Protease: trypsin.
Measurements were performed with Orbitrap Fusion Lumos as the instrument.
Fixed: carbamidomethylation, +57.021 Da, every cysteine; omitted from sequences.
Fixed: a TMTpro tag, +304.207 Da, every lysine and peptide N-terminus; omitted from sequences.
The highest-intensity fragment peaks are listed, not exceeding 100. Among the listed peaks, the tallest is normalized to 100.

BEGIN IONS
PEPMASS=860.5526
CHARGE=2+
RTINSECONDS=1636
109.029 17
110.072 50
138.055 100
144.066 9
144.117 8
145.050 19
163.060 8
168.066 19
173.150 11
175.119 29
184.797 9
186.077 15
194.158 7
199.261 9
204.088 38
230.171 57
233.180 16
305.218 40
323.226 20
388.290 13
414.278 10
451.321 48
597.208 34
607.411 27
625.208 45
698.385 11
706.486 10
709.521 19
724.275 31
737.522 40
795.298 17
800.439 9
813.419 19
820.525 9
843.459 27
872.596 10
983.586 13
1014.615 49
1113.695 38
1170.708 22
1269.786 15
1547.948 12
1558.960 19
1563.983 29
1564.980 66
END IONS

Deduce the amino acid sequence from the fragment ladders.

For precursor m/z 860.5526 and charge 2+: neutral mass 1719.091 Da.

For the y series, read from the C-terminus and start from water plus a proton (19.018):
y1 451.321: +432.303 = K(+304.21)
y(n) 607.411: +156.090 = a gap that could be R, or G + V
y(n) 706.486: +99.075 = V
y(n) 820.525: +114.039 = N
y(n) 983.586: +163.061 = Y
Delta mass, final y ion to intact peptide (MH+): 736.51 = K(+304.21) with the terminal +304.21

b series read N-terminus first; origin at a proton (1.007):
b1 737.522: +736.515 = K(+304.21) with the terminal +304.21
b3 1014.615: +277.093 = a gap that could be N + Y
b4 1113.695: +99.080 = V
b5 1170.708: +57.013 = G
b6 1269.786: +99.078 = V
How far from the last b ion to MH+ minus water? 432.30 = K(+304.21)

The peptide assignment is KYNVGVK, for which the calculated mass is 1719.086 Da.

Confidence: 0.99
Annotated peaks:
mz,ion
1014.615,b3
451.321,y1
737.522,b1
305.218,cleaved tag
1113.695,b4
607.411,y3
1170.708,b5
709.521,a1
1269.786,b6
983.586,y6
872.596,a2
706.486,y4
820.525,y5